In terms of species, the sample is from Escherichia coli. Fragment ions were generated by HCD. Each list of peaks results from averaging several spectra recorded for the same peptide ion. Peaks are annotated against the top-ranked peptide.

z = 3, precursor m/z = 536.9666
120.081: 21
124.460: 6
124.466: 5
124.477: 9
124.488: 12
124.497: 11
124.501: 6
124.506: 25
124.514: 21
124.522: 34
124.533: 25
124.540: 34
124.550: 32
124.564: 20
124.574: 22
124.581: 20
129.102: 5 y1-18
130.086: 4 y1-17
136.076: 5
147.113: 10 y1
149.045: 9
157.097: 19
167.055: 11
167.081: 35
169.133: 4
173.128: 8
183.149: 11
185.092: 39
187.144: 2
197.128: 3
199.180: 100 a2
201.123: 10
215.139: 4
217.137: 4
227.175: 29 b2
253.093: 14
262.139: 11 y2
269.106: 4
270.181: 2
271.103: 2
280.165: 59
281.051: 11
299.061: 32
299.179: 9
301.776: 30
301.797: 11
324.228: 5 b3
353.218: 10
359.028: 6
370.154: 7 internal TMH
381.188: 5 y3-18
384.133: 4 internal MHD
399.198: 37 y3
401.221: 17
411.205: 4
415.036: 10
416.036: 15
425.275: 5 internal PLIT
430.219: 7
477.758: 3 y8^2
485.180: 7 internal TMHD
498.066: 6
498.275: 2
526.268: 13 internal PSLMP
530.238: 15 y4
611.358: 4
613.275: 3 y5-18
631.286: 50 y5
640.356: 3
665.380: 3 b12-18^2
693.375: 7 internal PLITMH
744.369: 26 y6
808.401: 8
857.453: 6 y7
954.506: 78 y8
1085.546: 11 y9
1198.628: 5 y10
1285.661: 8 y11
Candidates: {"ILPSLMPLITMHDK": "confident, 99%"}
Molecular formula: C73H125N17O19S2 | Share of listed intensity explained: 38% | Backbone bonds with an ion: 12 of 13 | Residues the ladder does not order: none